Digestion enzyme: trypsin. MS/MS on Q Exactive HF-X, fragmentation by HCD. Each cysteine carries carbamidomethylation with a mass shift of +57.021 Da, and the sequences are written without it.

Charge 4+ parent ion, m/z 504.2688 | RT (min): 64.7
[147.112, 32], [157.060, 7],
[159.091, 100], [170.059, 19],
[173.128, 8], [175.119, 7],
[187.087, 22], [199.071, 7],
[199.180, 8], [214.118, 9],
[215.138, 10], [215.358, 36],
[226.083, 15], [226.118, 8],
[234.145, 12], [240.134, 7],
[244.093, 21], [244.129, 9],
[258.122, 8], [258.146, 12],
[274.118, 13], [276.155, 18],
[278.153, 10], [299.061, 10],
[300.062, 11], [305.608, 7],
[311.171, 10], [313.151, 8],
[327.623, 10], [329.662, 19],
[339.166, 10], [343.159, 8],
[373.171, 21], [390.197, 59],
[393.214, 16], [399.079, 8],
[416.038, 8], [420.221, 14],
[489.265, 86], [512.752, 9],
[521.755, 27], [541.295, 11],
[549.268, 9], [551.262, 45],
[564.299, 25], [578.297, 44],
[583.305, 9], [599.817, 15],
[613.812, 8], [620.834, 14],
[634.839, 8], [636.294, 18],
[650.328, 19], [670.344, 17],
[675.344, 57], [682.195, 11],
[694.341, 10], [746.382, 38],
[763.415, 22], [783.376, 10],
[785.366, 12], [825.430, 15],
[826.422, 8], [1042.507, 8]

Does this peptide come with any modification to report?
No modification to report.

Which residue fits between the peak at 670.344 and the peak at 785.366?
The gap comes to 115.022. The residue that fits is aspartate (D), residue mass 115.027.

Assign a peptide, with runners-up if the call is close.
SDKPLEDKEIIAWVNEK [very strong, 99%]

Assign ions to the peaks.
- 147.11: y1
- 276.16: y2
- 390.20: y3
- 489.27: y4
- 675.34: y5
- 746.38: y6
- 541.30: b5
- 670.34: b6
- 785.37: b7
- 1042.51: b9
- 521.76: b9 2+
- 578.30: b10 2+
- 634.84: b11 2+
- 258.15: y2-H2O
- 373.17: y3-NH3
- 187.09: y3-NH3 2+
- 329.66: y5-NH3 2+
- 313.15: b3-H2O
- 512.75: b9-H2O 2+
- 214.12: int(VN)
- 226.08: int(NE-H2O)
- 244.09: int(NE)
- 244.13: int(DK)
- 258.12: int(AW)
- 343.16: int(VNE)
- 583.31: int(PLEDK)
- 159.09: imm. W

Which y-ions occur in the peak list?
y1, y2, y3, y4, y5 and y6.

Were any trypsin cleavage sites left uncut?
1, C-terminal to K8.

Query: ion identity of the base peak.
What appears at m/z 159.091 is imm. W, namely the immonium ion of tryptophan.

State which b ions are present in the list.
b5, b6, b7, b9, b10 and b11.